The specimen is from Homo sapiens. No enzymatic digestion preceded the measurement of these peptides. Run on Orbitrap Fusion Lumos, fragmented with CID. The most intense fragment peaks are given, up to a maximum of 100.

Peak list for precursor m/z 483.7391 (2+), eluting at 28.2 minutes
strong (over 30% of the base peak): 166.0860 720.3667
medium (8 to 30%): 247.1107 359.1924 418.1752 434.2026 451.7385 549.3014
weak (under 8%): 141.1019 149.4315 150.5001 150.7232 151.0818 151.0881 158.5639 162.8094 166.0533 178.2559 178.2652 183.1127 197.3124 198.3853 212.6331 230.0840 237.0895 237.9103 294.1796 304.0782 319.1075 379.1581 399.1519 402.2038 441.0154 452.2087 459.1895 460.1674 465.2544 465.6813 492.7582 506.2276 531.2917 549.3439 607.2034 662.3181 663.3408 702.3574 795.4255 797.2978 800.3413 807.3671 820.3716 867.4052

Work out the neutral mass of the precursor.
With 1.00728 as the proton mass, (m/z − 1.00728) × 2 = 965.464 Da.

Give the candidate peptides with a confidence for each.
VM[Oxidation]GNPGTFK, almost certain

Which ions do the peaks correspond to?
183.1127	b2-CH4SO
247.1107	b2
294.1796	y2
319.1075	int M[Oxidation]GN
402.2038	y8-CH4SO++
418.1752	b4
434.2026	y8++
451.7385	p-CH4SO++
531.2917	y5-H2O
549.3014	y5
663.3408	y6
702.3574	y7-H2O
720.3667	y7
820.3716	b8
867.4052	y8

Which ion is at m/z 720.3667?
m/z 720.3667: y7, the last 7 residues (GNPGTFK), charge 1+.

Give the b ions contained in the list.
b2, b4 and b8.

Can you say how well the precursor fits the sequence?
The expected m/z is 483.7393, making the error -0.4 ppm.

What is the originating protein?
Regulator of microtubule dynamics protein 1 (RMDN1, Q96DB5), residues 44 to 52.